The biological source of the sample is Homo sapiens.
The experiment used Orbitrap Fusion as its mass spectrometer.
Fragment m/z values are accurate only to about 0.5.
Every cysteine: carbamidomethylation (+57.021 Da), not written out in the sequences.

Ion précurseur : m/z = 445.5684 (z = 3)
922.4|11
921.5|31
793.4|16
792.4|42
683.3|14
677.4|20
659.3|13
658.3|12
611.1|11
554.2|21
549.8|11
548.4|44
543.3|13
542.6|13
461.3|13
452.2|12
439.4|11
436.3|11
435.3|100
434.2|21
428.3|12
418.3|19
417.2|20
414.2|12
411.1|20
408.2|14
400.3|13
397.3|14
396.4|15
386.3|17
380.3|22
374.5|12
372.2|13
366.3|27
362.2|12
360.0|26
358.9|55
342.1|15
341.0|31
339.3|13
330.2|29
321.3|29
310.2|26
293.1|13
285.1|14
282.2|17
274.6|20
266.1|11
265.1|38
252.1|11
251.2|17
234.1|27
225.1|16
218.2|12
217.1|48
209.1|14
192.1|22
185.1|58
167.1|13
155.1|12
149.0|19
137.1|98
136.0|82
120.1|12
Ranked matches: {"NK(+8.01)YEDEINK(+8.01)R(+10.01)": 0.99}
PTMs: a heavy SILAC label on K2, a heavy SILAC label on K9 and a heavy SILAC label on R10
Monoisotopic mass: 1333.6836 Da
Cleavages seen: 9 of 9
Observed mass: 1333.683 Da
Stretches of unproven order: none
Assigned peaks: immonium Y 136.0, y1-H2O 167.1, y1 185.1, b2-NH3 234.1, b2 251.2, y6^3+ 265.1, y2 321.3, y5^2+ 339.3, b3 414.2, y3-H2O 417.2, y3 435.3, y3 M+1 436.3, y7^2+ 461.3, y4 548.4, y9^2+ 611.1, b5 658.3, y5 677.4, y6 792.4, y6 M+1 793.4, y7 921.5, y7 M+1 922.4